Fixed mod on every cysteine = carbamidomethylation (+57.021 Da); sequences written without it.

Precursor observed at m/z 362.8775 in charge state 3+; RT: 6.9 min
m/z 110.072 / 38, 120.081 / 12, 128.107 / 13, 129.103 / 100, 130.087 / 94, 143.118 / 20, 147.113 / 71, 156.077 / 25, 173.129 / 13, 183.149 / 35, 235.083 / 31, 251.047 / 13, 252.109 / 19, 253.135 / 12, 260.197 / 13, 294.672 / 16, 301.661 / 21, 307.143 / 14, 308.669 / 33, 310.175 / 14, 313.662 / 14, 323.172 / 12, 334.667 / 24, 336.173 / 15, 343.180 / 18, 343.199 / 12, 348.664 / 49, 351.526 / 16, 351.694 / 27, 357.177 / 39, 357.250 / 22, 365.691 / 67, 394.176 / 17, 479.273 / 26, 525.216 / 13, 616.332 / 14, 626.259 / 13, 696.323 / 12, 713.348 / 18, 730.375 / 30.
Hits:
- NHRPPQPLK (confidence 0.99)
Modifications: none
Bond coverage: 6 of 8
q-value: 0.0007
Termini: one end was not made by the enzyme
Stretches of unproven order: N1-H2, R3-P4
Annotated peaks:
- 110.072: imm H
- 129.103: y1-H2O
- 130.087: y1-NH3
- 147.113: y1
- 235.083: b2-NH3
- 252.109: b2
- 253.135: b4(2+)
- 260.197: y2
- 301.661: b5(2+)
- 323.172: internal PPQ
- 357.177: b6-NH3(2+)
- 357.250: y3
- 365.691: b6(2+)
- 479.273: internal RPPQ
- 713.348: b6-NH3
- 730.375: b6

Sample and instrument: Sample: Mus musculus. Sample details: treatment: germ-free. Enzyme: trypsin. MS/MS fragmentation: HCD.